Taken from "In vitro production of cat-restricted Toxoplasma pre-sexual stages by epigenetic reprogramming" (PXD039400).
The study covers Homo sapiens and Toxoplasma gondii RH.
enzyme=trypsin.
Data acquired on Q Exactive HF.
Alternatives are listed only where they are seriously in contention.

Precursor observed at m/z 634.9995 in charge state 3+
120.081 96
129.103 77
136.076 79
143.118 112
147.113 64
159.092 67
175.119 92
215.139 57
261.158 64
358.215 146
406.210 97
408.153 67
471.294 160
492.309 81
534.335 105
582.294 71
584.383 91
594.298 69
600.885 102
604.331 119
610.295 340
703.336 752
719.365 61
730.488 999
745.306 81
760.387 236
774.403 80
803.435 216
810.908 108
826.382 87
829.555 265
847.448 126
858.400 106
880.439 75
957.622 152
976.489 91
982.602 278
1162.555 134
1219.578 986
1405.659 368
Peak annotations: y1 147.113 | y2 261.158 | y5 604.331 | y6 719.365 | y7 847.448 | y8 976.489 | y10 1162.555 | y11 1219.578 | y11^2 610.295 | y12 1405.659 | y12^2 703.336 | y1-H2O 129.103 | a2 143.118 | int(LT) 215.139 | immonium W 159.092
Top candidate: GILTLWGGEEKDELTNK
Assignment confidence: 99%
Precursor mass error: +1.7 ppm; Matched intensity: 46%; Backbone bonds with an ion: 9 of 16; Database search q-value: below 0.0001; Protein match: Kelch motif domain-containing protein (BN1205_026490, B6KJ31); Residues: 239-255; Measured neutral mass: 1901.977 Da; Residues the ladder does not order: G1-L5, G8-E9, E13-T15